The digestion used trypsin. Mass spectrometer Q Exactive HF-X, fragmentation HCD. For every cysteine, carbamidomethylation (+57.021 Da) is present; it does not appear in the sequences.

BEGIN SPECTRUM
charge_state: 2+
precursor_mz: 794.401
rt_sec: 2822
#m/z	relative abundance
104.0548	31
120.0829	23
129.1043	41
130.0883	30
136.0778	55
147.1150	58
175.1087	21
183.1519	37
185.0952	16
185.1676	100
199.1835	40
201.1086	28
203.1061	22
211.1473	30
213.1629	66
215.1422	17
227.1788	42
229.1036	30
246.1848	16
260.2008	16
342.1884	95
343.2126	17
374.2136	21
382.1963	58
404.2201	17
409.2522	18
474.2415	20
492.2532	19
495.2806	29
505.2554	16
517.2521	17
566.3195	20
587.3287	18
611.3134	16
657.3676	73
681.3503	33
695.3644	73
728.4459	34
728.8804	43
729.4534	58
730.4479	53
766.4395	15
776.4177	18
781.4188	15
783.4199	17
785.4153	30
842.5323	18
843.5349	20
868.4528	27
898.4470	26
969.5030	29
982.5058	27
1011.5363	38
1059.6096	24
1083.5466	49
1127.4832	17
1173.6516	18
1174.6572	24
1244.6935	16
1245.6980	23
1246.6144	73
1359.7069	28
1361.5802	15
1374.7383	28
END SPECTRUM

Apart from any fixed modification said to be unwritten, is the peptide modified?
No.

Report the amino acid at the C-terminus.
K (lysine).

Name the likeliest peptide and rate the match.
MPIYNTSVASDYVK
Confidence: 99%

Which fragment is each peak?
b3 (342.1884), y11 (1246.6144), y1 (147.1150), Y immonium (136.0778), y10 (1083.5466), y13^2+ (728.8804), y1-H2O (129.1043), M immonium (104.0548), y1-NH3 (130.0883), b2 (229.1036), y9 (969.5030), y12 (1359.7069), a2 (201.1086), y8 (868.4528), internal PIY (374.2136), internal IYNT (492.2532), y3 (409.2522), y2 (246.1848), y5 (611.3134), b4 (505.2554), y7 (781.4188)

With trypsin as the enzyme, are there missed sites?
There are none.